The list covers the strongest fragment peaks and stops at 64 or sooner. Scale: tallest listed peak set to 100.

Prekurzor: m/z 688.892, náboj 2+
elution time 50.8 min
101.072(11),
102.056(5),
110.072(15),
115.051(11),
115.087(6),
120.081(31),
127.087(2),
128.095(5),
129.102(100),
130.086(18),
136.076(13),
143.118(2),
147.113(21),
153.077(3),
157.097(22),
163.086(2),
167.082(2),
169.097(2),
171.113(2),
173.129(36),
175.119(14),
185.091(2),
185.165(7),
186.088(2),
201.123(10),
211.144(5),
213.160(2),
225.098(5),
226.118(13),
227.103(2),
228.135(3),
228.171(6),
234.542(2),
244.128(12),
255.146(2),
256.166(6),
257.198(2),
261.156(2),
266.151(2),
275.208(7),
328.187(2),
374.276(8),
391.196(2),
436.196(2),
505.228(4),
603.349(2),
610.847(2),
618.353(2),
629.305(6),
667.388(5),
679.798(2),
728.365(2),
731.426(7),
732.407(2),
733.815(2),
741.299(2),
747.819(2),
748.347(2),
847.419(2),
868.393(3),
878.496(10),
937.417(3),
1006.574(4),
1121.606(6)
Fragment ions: 102.056 = imm(E), 120.081 = imm(F), 129.102 = a1, 130.086 = y1-NH3, 147.113 = y1, 157.097 = b1, 228.171 = a2, 244.128 = int(DK), 256.166 = b2, 257.198 = y2-H2O, 275.208 = y2, 374.276 = y3, 391.196 = int(DKF), 505.228 = int(FLED), 610.847 = y10²⁺, 731.426 = y6, 878.496 = y7
Candidates: {"(+43.01)-LVDKFLEDVKK": "99%"}
Elemental formula: C63H105N15O19 | Intensity explained: 53% | Protein: Alpha-1-antitrypsin (SERPINA1, P01009) | Protein positions: 150-160 | Precursor neutral mass: 1375.769 Da

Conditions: Organism: Homo sapiens. Conditions of this sample: material: lung tissue; clinical group: lung squamous cell carcinoma tumor; method: label-free LC-MS/MS, Q Exactive, basic reversed-phase fractionation; fraction: bRPLC fraction 06. The proteins were cleaved with trypsin. The method of fragmentation was HCD.